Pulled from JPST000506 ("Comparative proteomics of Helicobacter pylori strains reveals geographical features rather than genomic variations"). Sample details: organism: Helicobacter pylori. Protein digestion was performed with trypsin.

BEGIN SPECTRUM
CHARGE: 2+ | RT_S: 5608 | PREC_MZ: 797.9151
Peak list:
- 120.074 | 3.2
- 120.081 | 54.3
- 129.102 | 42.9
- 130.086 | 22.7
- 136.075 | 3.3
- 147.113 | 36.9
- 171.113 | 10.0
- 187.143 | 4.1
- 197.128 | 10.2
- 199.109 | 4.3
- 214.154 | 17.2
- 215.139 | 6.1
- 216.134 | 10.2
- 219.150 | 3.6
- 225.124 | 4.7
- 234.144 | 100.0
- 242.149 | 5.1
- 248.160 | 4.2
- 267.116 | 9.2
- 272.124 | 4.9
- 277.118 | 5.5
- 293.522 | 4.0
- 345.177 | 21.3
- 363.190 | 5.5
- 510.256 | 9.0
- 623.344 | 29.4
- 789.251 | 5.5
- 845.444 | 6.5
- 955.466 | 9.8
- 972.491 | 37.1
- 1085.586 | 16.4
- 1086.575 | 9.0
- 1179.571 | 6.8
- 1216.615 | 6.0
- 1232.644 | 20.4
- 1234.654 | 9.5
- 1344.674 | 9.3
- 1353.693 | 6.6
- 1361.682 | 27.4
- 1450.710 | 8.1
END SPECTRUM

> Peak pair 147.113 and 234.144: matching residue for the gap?
Subtraction gives 87.031, which matches the residue mass of serine (S) (87.032).

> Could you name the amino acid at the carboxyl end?
Residue: lysine (K).

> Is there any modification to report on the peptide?
No, none to report.

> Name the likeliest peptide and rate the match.
QLTNRPFDIFESK - 99%

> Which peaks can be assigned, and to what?
imm. F 120.081, y(1)-H2O 129.102, y(1)-NH3 130.086, y(1) 147.113, internal LT-CO 187.143, internal LT-H2O 197.128, a(2) 214.154, internal LT 215.139, y(2)-H2O 216.134, b(2)-NH3 225.124, y(2) 234.144, b(2) 242.149, internal FE 277.118, y(3)-H2O 345.177, y(3) 363.190, y(4) 510.256, y(5) 623.344, b(8)-NH3 955.466, b(8) 972.491, b(9) 1085.586, b(10) 1232.644, b(11)-NH3 1344.674, y(11) 1353.693, b(11) 1361.682

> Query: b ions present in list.
b2, b8, b9, b10 and b11.